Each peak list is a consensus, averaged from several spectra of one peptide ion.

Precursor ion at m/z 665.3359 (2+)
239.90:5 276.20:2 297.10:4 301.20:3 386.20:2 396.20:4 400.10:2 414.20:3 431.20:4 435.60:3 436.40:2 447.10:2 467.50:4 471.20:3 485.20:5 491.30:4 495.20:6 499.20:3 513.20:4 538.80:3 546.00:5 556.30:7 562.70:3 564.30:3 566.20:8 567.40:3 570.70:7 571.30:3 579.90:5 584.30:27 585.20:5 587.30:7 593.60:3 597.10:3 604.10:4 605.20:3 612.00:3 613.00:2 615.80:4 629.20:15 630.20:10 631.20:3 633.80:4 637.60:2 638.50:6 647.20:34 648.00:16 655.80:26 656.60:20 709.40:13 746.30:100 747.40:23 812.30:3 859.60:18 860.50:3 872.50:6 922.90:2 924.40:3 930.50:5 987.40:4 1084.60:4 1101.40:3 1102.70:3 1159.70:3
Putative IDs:
1. VAGGDALPSASQEK [99%]
Modifications: none
Formula: C55H92N16O22
Matched intensity: 42%
Cleavages seen: 6 of 13
Organism: Schizosaccharomyces pombe
Order not fixed by the main ion series: V1-A2, G3-D5, P8-A10, S11-Q12, E13-K14
Fragment assignments:
239.90 5 n/a
276.20 2 y(2)
297.10 4 n/a
301.20 3 n/a
386.20 2 y(3)-H2O
396.20 4 n/a
400.10 2 b(5)
414.20 3 n/a
431.20 4 n/a
435.60 3 n/a
436.40 2 n/a
447.10 2 n/a
467.50 4 n/a
471.20 3 b(6)
485.20 5 n/a
491.30 4 y(4)
495.20 6 n/a
499.20 3 n/a
513.20 4 n/a
538.80 3 n/a
546.00 5 n/a
556.30 7 n/a
562.70 3 n/a
564.30 3 n/a
566.20 8 b(7)-H2O
567.40 3 n/a
570.70 7 n/a
571.30 3 n/a
579.90 5 n/a
584.30 27 b(7)
585.20 5 b(7) 13C
587.30 7 n/a
593.60 3 n/a
597.10 3 n/a
604.10 4 n/a
605.20 3 n/a
612.00 3 n/a
613.00 2 n/a
615.80 4 n/a
629.20 15 n/a
630.20 10 n/a
631.20 3 n/a
633.80 4 n/a
637.60 2 n/a
638.50 6 n/a
647.20 34 n/a
648.00 16 n/a
655.80 26 n/a
656.60 20 n/a
709.40 13 n/a
746.30 100 y(7)
747.40 23 y(7) 13C
812.30 3 n/a
859.60 18 y(8)
860.50 3 y(8) 13C
872.50 6 n/a
922.90 2 n/a
924.40 3 n/a
930.50 5 y(9)
987.40 4 n/a
1084.60 4 y(11)-H2O
1101.40 3 n/a
1102.70 3 n/a
1159.70 3 y(12)

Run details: Sample organism: Schizosaccharomyces pombe. Fragmentation used: CID. Fragment m/z values are accurate only to about 0.5.